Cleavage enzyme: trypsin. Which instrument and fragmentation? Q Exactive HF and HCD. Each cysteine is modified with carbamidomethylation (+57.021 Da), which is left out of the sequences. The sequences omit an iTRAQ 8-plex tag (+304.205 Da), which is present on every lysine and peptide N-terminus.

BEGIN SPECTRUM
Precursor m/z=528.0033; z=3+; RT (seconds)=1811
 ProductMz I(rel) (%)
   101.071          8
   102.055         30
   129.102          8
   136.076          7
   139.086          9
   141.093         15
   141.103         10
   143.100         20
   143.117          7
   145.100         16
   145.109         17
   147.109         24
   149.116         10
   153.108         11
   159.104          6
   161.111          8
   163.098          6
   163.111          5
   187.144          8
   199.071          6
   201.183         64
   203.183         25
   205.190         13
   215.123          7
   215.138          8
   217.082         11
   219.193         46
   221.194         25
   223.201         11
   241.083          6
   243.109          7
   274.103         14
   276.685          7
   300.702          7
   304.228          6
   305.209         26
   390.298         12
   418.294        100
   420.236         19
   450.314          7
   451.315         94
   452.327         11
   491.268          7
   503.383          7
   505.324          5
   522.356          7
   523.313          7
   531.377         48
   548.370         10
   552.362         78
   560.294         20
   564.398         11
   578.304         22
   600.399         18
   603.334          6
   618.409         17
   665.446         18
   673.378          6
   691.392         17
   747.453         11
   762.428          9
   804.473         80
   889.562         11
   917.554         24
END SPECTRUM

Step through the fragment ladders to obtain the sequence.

In neutral form, the 3+ precursor at m/z 528.0033 has a mass of 1580.988 Da.

y ladder (C-terminus first), start = water + proton (19.018):
y1 451.315: +432.297 = K(+304.21)
y2 552.362: +101.047 = T
y3 665.446: +113.084 = L/I
What remains between the final y ion and the whole peptide (MH+)? 916.55 = unidentified residues

From a start of one proton (1.007), the b ions read from the N-terminal end:
b1 418.294: +417.287 = L/I with the terminal +304.21
b2 531.377: +113.083 = L/I
b3 618.409: +87.032 = S
b4 747.453: +129.044 = E
b5 804.473: +57.020 = G
b6 917.554: +113.081 = L/I
Step from the final b ion to the whole peptide (MH+ - H2O): 646.43 = unidentified residues

The peptide LISEGLITK is the match, with a theoretical mass of 1580.996 Da. Telling L from I takes more than these masses.

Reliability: 99%
Fragment assignments: b1 418.294; y1 451.315; b5 804.473; y2 552.362; b2 531.377; imm. E 102.055; cleaved tag 305.209; b6 917.554; b3-H2O 600.399; y3 665.446; b3 618.409; int SEG 274.103; a1 390.298; a6 889.562; int SE 217.082; b4 747.453; int IT 215.138; int IT-CO 187.144; y2(2+) 276.685; a2 503.383; int SE-H2O 199.071